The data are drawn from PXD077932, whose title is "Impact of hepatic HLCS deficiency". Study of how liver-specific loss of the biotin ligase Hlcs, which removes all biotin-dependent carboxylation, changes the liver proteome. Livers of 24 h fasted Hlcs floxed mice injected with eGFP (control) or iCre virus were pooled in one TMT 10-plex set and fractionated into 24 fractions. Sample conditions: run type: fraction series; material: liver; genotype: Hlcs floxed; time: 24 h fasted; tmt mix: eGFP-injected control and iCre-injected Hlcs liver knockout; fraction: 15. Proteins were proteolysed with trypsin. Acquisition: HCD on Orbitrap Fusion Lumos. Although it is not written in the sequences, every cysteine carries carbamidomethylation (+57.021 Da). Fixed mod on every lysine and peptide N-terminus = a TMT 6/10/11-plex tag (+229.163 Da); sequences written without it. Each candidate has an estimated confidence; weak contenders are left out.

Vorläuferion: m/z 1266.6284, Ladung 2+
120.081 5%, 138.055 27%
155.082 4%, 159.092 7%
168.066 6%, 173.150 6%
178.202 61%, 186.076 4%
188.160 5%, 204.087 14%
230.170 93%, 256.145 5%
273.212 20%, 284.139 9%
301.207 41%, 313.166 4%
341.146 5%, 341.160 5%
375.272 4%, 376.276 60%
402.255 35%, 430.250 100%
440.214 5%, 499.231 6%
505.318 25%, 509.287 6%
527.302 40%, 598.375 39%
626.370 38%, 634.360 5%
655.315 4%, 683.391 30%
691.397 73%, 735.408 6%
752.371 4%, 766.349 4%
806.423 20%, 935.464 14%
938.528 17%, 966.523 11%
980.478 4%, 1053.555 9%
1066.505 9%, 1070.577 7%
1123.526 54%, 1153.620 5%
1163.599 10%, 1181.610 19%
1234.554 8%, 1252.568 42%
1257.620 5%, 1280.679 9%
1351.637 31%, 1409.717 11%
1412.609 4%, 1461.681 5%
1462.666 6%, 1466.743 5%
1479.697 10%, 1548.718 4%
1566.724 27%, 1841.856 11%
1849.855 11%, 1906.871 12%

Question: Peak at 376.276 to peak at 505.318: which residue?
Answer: Difference 129.042, in line with glutamate (E) (residue mass 129.043).

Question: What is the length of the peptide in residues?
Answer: Peptide length = 18 residues.

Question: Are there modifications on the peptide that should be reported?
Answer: No, none to report.

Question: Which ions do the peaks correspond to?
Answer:
int(GP) 155.082
imm W 159.092
intact tag 230.170
int(PW-28) 256.145
a1 273.212
int(PW) 284.139
b1 301.207
int(GPW) 341.160
y1 376.276
a2 402.255
b2 430.250
int(PWSQ) 499.231
y2 505.318
b3-18 509.287
b3 527.302
a4 598.375
b4 626.370
b5 683.391
y3 691.397
y4 806.423
y5 935.464
a7 938.528
b7 966.523
b8 1053.555
y6 1066.505
y7 1123.526
a9 1153.620
b9-18 1163.599
b9 1181.610
y8-18 1234.554
y8 1252.568
p-18^2 1257.620
b10 1280.679
y9 1351.637
b11 1409.717
y10-18 1461.681
y10-17 1462.666
b12 1466.743
y10 1479.697
y11-18 1548.718
y11 1566.724
b15 1841.856
y13 1849.855
y14 1906.871

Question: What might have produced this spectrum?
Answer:
* AEPVGPWSQVEGMEDWEK (99%)

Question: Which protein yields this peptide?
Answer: Zinc-alpha-2-glycoprotein (Azgp1, Q64726), residues 63 to 80.